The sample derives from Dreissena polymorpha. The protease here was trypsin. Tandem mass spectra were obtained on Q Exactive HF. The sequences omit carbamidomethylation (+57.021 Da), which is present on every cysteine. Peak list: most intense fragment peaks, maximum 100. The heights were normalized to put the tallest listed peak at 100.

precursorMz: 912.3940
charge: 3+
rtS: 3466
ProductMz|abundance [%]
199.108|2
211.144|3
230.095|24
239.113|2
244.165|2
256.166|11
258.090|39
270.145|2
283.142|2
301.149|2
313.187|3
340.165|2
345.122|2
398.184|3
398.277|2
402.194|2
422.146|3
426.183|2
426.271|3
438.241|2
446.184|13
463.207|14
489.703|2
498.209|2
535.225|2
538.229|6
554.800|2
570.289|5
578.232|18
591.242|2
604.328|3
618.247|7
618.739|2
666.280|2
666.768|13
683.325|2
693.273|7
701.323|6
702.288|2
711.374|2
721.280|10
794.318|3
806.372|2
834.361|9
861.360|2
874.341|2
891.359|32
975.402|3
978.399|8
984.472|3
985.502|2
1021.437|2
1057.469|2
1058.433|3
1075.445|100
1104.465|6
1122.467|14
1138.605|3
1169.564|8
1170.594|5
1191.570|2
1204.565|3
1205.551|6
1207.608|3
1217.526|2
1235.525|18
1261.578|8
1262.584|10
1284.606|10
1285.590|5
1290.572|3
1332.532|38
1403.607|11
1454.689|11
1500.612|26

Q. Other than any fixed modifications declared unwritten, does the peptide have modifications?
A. No modifications to list.

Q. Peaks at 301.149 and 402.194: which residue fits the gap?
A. Subtraction gives 101.045, which matches the residue mass of threonine (T) (101.048).

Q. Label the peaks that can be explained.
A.
* 463.207 = y3 +CQR
* 578.232 = y4 +D
* 693.273 = y5 +D
* 794.318 = y6 +T
* 891.359 = y7 +P
* 446.184 = y7^2+
* 978.399 = y8 +S
* 489.703 = y8^2+
* 1075.445 = y9 +P
* 538.229 = y9^2+
* 618.247 = y10^2+ +C
* 1332.532 = y11 +P
* 666.768 = y11^2+
* 702.288 = y12^2+ +A
* 1500.612 = y13 +P
* 301.149 = b3 +DGK
* 402.194 = b4 +T
* 570.289 = b6 +PA
* 701.323 = b7 +M
* 861.360 = b8 +C
* 975.402 = b10 +GG
* 1122.467 = b11 +F
* 874.341 = y7-17
* 1058.433 = y9-17
* 283.142 = b3-18
* 683.325 = b7-18
* 1104.465 = b11-18
* 1217.526 = b12-18
* 199.108 = int(TP)
* 211.144 = int(IP)
* 230.095 = int(PC-28)
* 258.090 = int(PC)
* 270.145 = int(TPA)
* 345.122 = int(CPS)
* 422.146 = int(CGGF)
* 426.183 = int(PAPC)

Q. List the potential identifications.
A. DGKTPAMCGGFIPAPCPSPTDDCQR
Confidence in the match: almost certain

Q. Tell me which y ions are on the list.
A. y3, y4, y5, y6, y7, y8, y9, y10, y11, y12 and y13.

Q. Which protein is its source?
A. Uncharacterized protein (DPMN_108061, A0A9D4K816), residues 255 to 279.

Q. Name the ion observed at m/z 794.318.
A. m/z: 794.318 | Ion: y6 | Description: the last 6 residues (TDDCQR), charge 1+